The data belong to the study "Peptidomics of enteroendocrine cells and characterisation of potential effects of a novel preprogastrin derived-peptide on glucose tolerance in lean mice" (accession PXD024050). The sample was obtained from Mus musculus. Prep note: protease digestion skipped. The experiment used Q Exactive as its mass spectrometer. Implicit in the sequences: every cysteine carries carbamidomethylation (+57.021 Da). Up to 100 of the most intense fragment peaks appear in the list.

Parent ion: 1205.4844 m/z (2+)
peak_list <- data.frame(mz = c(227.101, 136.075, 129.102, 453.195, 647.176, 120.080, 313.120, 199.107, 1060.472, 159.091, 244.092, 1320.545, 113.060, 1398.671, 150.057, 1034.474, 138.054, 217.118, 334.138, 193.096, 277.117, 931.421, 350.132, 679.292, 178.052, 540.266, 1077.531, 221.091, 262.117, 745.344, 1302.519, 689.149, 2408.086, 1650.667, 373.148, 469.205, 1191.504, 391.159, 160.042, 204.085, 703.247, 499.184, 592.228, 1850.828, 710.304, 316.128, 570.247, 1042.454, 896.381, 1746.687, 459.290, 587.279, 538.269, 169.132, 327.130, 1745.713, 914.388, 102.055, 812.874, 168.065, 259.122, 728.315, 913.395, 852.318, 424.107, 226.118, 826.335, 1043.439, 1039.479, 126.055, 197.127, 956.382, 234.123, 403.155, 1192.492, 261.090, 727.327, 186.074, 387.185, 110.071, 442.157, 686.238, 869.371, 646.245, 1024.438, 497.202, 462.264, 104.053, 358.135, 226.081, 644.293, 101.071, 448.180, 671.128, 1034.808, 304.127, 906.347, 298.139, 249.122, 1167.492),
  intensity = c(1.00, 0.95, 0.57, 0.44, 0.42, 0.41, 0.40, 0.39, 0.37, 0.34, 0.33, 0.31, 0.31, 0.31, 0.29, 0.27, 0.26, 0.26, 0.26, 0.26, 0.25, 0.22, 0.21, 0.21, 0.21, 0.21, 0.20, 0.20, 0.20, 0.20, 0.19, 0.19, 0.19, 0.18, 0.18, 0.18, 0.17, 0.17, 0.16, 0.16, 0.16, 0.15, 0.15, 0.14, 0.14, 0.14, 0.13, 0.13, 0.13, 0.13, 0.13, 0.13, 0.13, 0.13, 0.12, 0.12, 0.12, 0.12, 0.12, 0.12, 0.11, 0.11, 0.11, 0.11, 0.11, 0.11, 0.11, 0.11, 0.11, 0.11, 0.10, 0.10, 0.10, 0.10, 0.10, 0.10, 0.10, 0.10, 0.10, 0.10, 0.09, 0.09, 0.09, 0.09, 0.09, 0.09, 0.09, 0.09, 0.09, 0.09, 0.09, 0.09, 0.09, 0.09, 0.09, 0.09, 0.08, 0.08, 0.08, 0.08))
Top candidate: TKDQNGTWEMESNENFEGYM (98%)
Mods: none; Molecular formula: C101H144N26O39S2; Calculated mass: 2408.9525 Da; Explained intensity: 37%; Cleavages seen: 12 of 19; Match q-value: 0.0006; Taxon: Mus musculus; Measured neutral mass: 2408.954 Da; Order not shown by the fragments: T1-N5, S12-E14, E17-G18
Peak annotations: 150.057 y1, 313.120 y2, 499.184 y4, 646.245 y5, 587.279 b5, 644.293 b6, 745.344 b7, 931.421 b8, 1060.472 b9, 1191.504 b10, 1320.545 b11, 1650.667 b14, 956.382 b16^2+, 570.247 b5-17, 727.327 b7-18, 728.315 b7-17, 914.388 b8-17, 1042.454 b9-18, 1043.439 b9-17, 1746.687 b15-18, 316.128 internal FEG-18, 334.138 internal FEG, 350.132 internal EGY, 358.135 internal DQN, 373.148 internal ENF-18, 391.159 internal ENF, 448.180 internal NFEG, 497.202 internal FEGY, 101.071 imm Q, 102.055 imm E, 104.053 imm M, 120.080 imm F, 136.075 imm Y, 159.091 imm W